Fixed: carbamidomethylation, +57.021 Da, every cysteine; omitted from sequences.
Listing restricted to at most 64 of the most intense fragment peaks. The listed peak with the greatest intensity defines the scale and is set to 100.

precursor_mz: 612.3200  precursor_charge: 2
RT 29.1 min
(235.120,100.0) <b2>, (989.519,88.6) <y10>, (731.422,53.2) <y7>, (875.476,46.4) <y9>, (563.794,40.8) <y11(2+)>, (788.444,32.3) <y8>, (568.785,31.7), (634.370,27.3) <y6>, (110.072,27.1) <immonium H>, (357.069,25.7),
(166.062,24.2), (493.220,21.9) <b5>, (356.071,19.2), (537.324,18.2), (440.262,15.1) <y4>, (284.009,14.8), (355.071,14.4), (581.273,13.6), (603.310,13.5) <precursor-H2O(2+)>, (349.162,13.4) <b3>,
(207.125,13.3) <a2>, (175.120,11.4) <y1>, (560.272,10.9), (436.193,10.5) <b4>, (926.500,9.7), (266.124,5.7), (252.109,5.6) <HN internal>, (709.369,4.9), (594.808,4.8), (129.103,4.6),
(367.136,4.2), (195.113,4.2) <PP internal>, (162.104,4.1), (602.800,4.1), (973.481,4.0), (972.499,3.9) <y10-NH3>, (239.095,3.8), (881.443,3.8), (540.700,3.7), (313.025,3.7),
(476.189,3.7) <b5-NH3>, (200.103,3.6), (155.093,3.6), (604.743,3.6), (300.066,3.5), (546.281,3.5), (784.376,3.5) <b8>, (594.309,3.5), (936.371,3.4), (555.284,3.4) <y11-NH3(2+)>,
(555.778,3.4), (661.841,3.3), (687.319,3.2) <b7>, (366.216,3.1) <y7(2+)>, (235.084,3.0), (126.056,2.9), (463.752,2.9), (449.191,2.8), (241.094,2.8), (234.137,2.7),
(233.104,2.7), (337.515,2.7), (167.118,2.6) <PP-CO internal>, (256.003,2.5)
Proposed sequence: PHNSGPPPPPAR
Posterior probability: 99%
PTMs: none; Elemental formula: C54H82N18O15; Theoretical neutral mass: 1222.6207 Da; Precursor mass error: +3.9 ppm; Matched intensity: 65%; Protein match: Actin nucleation-promoting factor WASL (WASL, O00401); Residues: 294-305; Residues whose order the peaks leave open: P9-A11

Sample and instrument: The sample analysed here came from Homo sapiens. The experiment used HCD for fragmentation.